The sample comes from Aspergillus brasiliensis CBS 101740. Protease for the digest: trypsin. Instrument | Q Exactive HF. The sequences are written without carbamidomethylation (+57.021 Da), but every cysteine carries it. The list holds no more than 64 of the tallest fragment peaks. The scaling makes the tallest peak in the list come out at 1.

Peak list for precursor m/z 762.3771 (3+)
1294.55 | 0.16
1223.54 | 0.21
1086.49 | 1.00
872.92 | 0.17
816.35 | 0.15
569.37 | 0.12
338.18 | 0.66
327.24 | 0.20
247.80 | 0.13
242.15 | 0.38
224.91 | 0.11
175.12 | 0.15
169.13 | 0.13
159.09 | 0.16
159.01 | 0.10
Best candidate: AGLLWIFNFHPSNSFTDYR (0.90)
Modified residues: none; Molecular formula: C109H149N27O28; Theoretical neutral mass: 2284.1065 Da; Error: +1.3 ppm; Matched intensity: 75%; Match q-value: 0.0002; Taxon: Aspergillus brasiliensis; Neutral mass: 2284.109 Da; Order not shown by the fragments: A1-L3, L4-W5, F7-F9, P11-D17
Peaks accounted for:
1294.55 | 0.16 "unassigned"
1223.54 | 0.21 "y10"
1086.49 | 1.00 "y9"
872.92 | 0.17 "y14^2+"
816.35 | 0.15 "y13^2+"
569.37 | 0.12 "unassigned"
338.18 | 0.66 "y2"
327.24 | 0.20 "unassigned"
247.80 | 0.13 "unassigned"
242.15 | 0.38 "b3"
224.91 | 0.11 "unassigned"
175.12 | 0.15 "y1"
169.13 | 0.13 "unassigned"
159.09 | 0.16 "Imm-W"
159.01 | 0.10 "unassigned"